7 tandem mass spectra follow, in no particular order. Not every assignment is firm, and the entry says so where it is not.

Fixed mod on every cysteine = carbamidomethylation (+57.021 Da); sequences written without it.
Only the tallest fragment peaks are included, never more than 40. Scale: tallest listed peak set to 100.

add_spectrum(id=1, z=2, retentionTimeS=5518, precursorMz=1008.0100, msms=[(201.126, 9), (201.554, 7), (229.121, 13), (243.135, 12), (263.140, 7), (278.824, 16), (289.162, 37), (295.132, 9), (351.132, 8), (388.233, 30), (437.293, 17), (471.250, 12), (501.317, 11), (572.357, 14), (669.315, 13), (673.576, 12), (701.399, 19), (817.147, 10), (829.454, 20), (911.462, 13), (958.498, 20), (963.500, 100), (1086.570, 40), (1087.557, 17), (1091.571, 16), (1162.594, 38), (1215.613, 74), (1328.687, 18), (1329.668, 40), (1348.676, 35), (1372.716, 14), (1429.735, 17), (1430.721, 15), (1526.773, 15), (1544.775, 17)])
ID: IDLEN(deam)TLEQEQEALVNR [medium]; else IDLENTLEQEQEALVNR with an M+1 precursor [very low]
Deamidation and a 13C precursor both add about 1 Da.
What each peak is, assuming the first: 201.126 [a_2], 229.121 [b_2], 243.135 [int. LE], 289.162 [y_2], 388.233 [y_3], 471.250 [b_4], 501.317 [y_4], 572.357 [y_5], 669.315 [b_6-H2O], 701.399 [y_6], 829.454 [y_7], 958.498 [y_8], 1086.570 [y_9], 1215.613 [y_10], 1328.687 [y_11], 1429.735 [y_12], 1526.773 [y_13-H2O], 1544.775 [y_13]

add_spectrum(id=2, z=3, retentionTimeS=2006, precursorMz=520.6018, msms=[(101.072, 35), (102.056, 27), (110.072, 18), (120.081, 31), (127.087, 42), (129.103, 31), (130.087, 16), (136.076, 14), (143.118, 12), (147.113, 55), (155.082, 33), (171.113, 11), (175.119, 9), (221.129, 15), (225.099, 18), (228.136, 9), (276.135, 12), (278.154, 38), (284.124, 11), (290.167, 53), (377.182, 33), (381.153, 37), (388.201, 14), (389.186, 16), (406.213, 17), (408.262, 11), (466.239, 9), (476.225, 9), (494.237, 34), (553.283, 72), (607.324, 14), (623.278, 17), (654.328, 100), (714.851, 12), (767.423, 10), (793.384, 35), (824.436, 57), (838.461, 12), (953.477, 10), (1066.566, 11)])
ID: LNHQ(deam)LEGLTFQMK [medium]; else LN(deam)HQLEGLTFQMK [very low]
Too few site-determining ions to place the modification firmly.
What each peak is, assuming the first: 101.072 [immonium Q], 102.056 [immonium E], 110.072 [immonium H], 120.081 [immonium F], 129.103 [y_1-H2O], 130.087 [y_1-NH3], 143.118 [int. GL-CO], 147.113 [y_1], 171.113 [int. GL], 228.136 [b_2], 276.135 [int. FQ], 278.154 [y_2], 377.182 [int. TFQ], 381.153 [int. NHQ(deam)], 388.201 [y_3-H2O], 389.186 [y_3-NH3], 406.213 [y_3], 466.239 [a_4], 476.225 [b_4-H2O], 494.237 [b_4], 553.283 [y_4], 607.324 [b_5], 654.328 [y_5], 714.851 [y_12-H2O^2], 767.423 [y_6], 793.384 [b_7], 824.436 [y_7], 953.477 [y_8], 1066.566 [y_9]

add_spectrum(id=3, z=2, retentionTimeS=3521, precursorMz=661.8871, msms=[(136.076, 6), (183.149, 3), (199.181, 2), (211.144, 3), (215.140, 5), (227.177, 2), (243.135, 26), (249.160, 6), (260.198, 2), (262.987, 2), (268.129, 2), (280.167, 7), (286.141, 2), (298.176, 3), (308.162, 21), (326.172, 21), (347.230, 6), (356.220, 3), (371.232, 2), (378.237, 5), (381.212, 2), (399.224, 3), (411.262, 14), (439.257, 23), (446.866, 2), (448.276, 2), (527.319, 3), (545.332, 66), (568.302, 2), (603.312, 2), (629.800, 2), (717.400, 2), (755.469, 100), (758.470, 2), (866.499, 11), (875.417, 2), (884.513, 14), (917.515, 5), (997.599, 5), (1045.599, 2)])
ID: (pyro)-QTILEPIPTSLK [high]
What each peak is: 183.149 [int. PI-CO], 199.181 [int. IL-CO], 211.144 [int. PI], 215.140 [int. TI], 227.177 [int. IL], 243.135 [int. LE], 260.198 [y_2], 268.129 [int. PTS-H2O], 286.141 [int. PTS], 298.176 [a_3], 308.162 [b_3-H2O], 326.172 [b_3], 347.230 [y_3], 356.220 [int. ILE], 378.237 [y_7^2], 399.224 [int. IPTS], 411.262 [a_4], 439.257 [b_4], 448.276 [y_4], 527.319 [y_5-H2O], 545.332 [y_5], 568.302 [b_5], 755.469 [y_7], 866.499 [y_8-H2O], 884.513 [y_8], 997.599 [y_9]

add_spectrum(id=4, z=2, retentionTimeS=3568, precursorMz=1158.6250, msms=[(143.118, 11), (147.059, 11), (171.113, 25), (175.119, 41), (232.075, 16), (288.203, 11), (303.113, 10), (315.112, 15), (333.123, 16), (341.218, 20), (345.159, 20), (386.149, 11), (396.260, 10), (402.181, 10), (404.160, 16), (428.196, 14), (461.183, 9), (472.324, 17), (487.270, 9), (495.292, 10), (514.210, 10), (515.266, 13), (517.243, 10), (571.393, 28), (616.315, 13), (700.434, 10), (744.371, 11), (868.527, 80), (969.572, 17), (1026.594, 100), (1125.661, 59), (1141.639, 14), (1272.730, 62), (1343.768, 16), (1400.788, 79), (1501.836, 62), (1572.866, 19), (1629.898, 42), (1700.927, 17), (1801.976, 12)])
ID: (carb)-AVIGMTAGATGAFVGTPAEVALIR [high]
What each peak is: 143.118 [int. IG-CO], 171.113 [int. IG], 175.119 [y_1], 288.203 [y_2], 472.324 [y_4], 487.270 [a_5], 515.266 [b_5], 571.393 [y_5], 616.315 [b_6], 700.434 [y_6], 744.371 [b_8], 868.527 [y_8], 969.572 [y_9], 1026.594 [y_10], 1125.661 [y_11], 1272.730 [y_12], 1343.768 [y_13], 1400.788 [y_14], 1501.836 [y_15], 1572.866 [y_16], 1629.898 [y_17], 1700.927 [y_18], 1801.976 [y_19]

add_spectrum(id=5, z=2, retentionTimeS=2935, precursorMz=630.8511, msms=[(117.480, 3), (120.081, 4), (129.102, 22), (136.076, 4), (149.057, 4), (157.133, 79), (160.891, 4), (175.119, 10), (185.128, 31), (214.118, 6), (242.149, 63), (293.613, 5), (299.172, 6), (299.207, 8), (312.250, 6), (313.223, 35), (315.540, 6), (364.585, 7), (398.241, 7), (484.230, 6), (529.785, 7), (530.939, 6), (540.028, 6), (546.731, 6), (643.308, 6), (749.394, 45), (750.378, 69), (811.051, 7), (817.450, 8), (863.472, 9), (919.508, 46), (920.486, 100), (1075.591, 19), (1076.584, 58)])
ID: AIGVGLGFELQ(deam)R [high]
What each peak is: 120.081 [immonium F], 157.133 [a_2], 175.119 [y_1], 185.128 [b_2], 214.118 [int. GVG], 242.149 [b_3], 398.241 [b_5], 529.785 [y_10-H2O^2], 750.378 [y_6], 863.472 [y_7], 920.486 [y_8], 1076.584 [y_10]

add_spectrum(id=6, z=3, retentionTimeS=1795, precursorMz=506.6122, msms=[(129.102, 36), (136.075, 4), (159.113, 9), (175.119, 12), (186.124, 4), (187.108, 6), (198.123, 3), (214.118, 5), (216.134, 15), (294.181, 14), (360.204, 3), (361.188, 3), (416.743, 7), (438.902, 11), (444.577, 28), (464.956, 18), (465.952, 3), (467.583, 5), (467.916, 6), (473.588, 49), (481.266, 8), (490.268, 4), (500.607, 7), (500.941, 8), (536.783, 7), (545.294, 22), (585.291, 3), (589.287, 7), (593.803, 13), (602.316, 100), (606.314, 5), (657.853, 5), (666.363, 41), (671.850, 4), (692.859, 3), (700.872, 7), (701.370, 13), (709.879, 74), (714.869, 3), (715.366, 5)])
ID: VSKNQELLSMGRR [high]
What each peak is: 159.113 [a_2], 175.119 [y_1], 187.108 [b_2], 198.123 [int. SK-H2O], 216.134 [int. SK], 360.204 [y_6^2], 416.743 [y_7^2], 444.577 [y_11^3], 473.588 [y_12^3], 481.266 [y_8^2], 500.607 [p-H2O^3], 500.941 [p-NH3^3], 536.783 [y_9-NH3^2], 545.294 [y_9^2], 589.287 [y_5-NH3], 593.803 [y_10-NH3^2], 602.316 [y_10^2], 606.314 [y_5], 657.853 [y_11-NH3^2], 666.363 [y_11^2], 700.872 [y_12-H2O^2], 701.370 [y_12-NH3^2], 709.879 [y_12^2]

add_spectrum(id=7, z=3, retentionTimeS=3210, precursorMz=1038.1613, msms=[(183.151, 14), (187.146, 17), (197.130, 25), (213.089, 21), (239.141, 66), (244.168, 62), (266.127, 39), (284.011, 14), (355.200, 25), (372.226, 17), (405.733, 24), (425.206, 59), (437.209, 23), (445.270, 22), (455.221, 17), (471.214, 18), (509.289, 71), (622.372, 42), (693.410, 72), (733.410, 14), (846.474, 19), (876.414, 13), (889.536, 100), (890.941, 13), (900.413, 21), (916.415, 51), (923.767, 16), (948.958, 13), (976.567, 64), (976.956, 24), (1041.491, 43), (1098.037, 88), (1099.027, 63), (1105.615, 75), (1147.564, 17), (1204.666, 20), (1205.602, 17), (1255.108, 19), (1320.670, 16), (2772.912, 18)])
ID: (ac)-LTESMTNVLEGDSMDQDVESPVAIHQPK [high]
What each peak is: 197.130 [int. PV], 239.141 [b_2-H2O], 244.168 [y_2], 266.127 [int. HQ], 355.200 [y_3-NH3], 372.226 [y_3], 445.270 [y_8^2], 455.221 [b_4-H2O], 509.289 [y_4], 622.372 [y_5], 693.410 [y_6], 889.536 [y_8], 890.941 [y_16^2], 900.413 [b_8-H2O], 976.567 [y_9], 976.956 [y_18^2], 1041.491 [y_19^2], 1098.037 [y_20^2], 1105.615 [y_10], 1147.564 [y_21^2], 1204.666 [y_11], 1255.108 [y_23^2]

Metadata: The sample originates from Homo sapiens. Protease: trypsin. Spectra were acquired by HCD fragmentation.